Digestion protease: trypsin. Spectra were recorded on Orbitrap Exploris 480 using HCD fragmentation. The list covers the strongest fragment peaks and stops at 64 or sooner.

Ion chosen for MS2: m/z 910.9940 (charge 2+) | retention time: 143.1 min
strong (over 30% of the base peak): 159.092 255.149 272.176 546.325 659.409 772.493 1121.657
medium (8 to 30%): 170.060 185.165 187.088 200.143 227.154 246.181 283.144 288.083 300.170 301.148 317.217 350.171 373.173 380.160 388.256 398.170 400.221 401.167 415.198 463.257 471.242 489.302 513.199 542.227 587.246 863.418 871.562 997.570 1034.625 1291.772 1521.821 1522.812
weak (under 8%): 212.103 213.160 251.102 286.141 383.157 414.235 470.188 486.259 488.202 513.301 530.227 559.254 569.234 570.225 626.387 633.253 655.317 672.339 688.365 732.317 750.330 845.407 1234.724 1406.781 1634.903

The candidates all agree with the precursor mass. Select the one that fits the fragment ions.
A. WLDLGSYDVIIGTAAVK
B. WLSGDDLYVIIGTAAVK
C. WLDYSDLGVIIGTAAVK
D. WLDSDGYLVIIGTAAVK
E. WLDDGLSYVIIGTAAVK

Result: E, WLDDGLSYVIIGTAAVK.

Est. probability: 99%
Peak identities:
246.18 → y2 +VK
317.22 → y3 +A
388.26 → y4 +A
489.30 → y5 +T
546.33 → y6 +G
659.41 → y7 +I
772.49 → y8 +I
871.56 → y9 +V
1034.63 → y10 +Y
1121.66 → y11 +S
1291.77 → y13 +GL
1406.78 → y14 +D
1521.82 → y15 +D
1634.90 → y16 +L
300.17 → b2 +WL
415.20 → b3 +D
530.23 → b4 +D
587.25 → b5 +G
569.23 → b5-H2O
272.18 → a2
559.25 → a5
185.17 → internal-VI-CO
213.16 → internal-VI
251.10 → internal-SY
286.14 → internal-DGL
288.08 → internal-DDG
301.15 → internal-GTAA
350.17 → internal-SYV
373.17 → internal-DGLS
401.17 → internal-LDDG
463.26 → internal-LSYV
159.09 → imm(W)
1522.81 → y15 isotope